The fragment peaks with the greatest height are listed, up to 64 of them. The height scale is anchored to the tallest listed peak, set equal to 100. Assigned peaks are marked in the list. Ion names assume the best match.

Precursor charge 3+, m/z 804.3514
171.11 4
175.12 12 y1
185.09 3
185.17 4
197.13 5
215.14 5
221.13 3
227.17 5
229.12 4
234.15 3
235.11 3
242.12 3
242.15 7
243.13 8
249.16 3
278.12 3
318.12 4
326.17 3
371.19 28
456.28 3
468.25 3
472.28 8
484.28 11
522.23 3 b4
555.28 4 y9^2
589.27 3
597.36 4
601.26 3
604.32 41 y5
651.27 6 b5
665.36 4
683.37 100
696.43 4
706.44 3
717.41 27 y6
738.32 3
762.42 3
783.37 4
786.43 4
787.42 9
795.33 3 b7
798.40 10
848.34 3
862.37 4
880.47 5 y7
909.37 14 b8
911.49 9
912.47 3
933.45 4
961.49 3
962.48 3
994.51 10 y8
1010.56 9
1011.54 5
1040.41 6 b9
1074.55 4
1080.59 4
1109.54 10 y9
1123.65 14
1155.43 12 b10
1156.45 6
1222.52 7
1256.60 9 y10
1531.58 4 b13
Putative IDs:
1) RYSDESGNMDFDNYIGC[Carbamidomethyl]LVR (confidence 0.99)
PTMs: carbamidomethylation on C17 | Elemental formula: C101H151N29O36S2 | Precursor mass error: +0.2 ppm | Matched intensity: 32% | Protein: Calpain small subunit 1a (capns1a, Q1LYC9) | Measured neutral mass: 2410.032 Da

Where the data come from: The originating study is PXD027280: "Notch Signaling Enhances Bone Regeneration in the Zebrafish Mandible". Origin (species): Danio rerio. Sample details: material: regenerating mandible tissue. The proteins were cleaved with trypsin. Tandem mass spectra were obtained on Q Exactive HF. Note that fragments of known charge are reported as if singly charged.